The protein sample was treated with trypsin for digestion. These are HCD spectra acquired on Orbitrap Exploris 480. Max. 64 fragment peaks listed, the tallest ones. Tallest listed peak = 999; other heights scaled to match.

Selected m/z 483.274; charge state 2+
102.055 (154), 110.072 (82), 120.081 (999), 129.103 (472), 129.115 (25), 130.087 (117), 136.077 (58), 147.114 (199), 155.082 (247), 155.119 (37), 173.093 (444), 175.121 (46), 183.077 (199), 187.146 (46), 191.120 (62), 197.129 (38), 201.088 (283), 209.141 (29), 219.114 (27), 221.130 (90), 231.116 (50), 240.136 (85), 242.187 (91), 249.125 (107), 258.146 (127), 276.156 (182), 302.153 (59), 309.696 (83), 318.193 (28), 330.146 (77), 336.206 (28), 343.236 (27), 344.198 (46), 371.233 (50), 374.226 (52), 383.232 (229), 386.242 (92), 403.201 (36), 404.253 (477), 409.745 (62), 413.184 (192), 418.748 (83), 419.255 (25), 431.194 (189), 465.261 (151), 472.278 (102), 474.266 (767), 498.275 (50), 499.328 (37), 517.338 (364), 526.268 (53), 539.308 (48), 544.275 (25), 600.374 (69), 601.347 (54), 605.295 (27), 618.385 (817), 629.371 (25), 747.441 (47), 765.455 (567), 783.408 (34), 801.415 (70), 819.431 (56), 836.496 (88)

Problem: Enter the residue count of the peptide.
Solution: The peptide has 8 residues.

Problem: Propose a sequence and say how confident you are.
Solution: EAFTIKEK
ID confidence: 0.99

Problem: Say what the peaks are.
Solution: 147.114 [y1]; 276.156 [y2]; 404.253 [y3]; 517.338 [y4]; 618.385 [y5]; 309.696 [y5++]; 765.455 [y6]; 383.232 [y6++]; 836.496 [y7]; 418.748 [y7++]; 201.088 [b2]; 819.431 [b7]; 129.103 [y1-H2O]; 130.087 [y1-NH3]; 258.146 [y2-H2O]; 386.242 [y3-H2O]; 499.328 [y4-H2O]; 600.374 [y5-H2O]; 747.441 [y6-H2O]; 374.226 [y6-H2O++]; 409.745 [y7-H2O++]; 183.077 [b2-H2O]; 330.146 [b3-H2O]; 431.194 [b4-H2O]; 544.275 [b5-H2O]; 801.415 [b7-H2O]; 102.055 [a1]; 173.093 [a2]; 474.266 [p-H2O++]; 191.120 [int(AF-CO)]; 219.114 [int(AF)]; 221.130 [int(FT-CO)]; 231.116 [int(FT-H2O)]; 242.187 [int(IK)]; 249.125 [int(FT)]; 343.236 [int(TIK)]; 371.233 [int(IKE)]; 472.278 [int(TIKE)]; 120.081 [imm F]